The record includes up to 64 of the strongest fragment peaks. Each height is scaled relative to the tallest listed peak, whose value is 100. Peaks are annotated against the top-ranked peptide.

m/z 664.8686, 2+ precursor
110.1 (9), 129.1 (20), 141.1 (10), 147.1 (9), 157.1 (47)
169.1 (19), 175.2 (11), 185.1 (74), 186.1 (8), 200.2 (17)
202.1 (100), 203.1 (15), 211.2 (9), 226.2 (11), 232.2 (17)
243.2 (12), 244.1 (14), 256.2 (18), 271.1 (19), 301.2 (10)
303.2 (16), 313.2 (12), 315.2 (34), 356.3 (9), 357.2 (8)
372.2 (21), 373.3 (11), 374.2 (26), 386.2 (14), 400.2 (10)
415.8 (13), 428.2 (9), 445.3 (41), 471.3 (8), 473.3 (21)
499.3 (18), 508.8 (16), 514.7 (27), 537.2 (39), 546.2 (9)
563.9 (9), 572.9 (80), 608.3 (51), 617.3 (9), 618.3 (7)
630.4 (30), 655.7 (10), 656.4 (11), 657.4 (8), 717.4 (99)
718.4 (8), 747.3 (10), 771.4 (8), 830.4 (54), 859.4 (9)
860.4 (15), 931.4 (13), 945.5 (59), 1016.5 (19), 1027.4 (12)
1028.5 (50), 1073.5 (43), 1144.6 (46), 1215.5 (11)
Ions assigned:
| m/z | ion |
|---|---|
| 175.2 | y_1 |
| 232.2 | y_2 |
| 303.2 | y_3 |
| 374.2 | y_4 |
| 445.3 | y_5 |
| 630.4 | y_6 |
| 717.4 | y_7 |
| 830.4 | y_8 |
| 415.8 | y_8++ |
| 945.5 | y_9 |
| 473.3 | y_9++ |
| 1016.5 | y_10 |
| 508.8 | y_10++ |
| 1073.5 | y_11 |
| 537.2 | y_11++ |
| 1144.6 | y_12 |
| 572.9 | y_12++ |
| 1215.5 | y_13 |
| 608.3 | y_13++ |
| 185.1 | b_2 |
| 256.2 | b_3 |
| 313.2 | b_4 |
| 499.3 | b_6 |
| 428.2 | y_5-NH3 |
| 471.3 | a_6 |
| 157.1 | a_2 or y_1-H2O |
| 356.3 | a_5 or y_4-H2O |
| 655.7 | parent-H2O++ |
| 718.4 | y_7 iso1 |
Rank 1: IAAGADISK(cam)AAAGR, 0.90
Modifications: carbamidomethylation on K9 | Theoretical neutral mass: 1327.7208 Da | Matched intensity: 61% | Precursor neutral mass: 1327.723 Da | Stretches of unproven order: none

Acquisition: Sample organism: Salmonella phage SPN3US. Sample details: material: cells; medium: M9CA medium with glucose. Protease used: trypsin. Instrument for these spectra: Orbitrap Fusion Lumos. Low-resolution MS/MS; allow 0.5 m/z on fragment masses.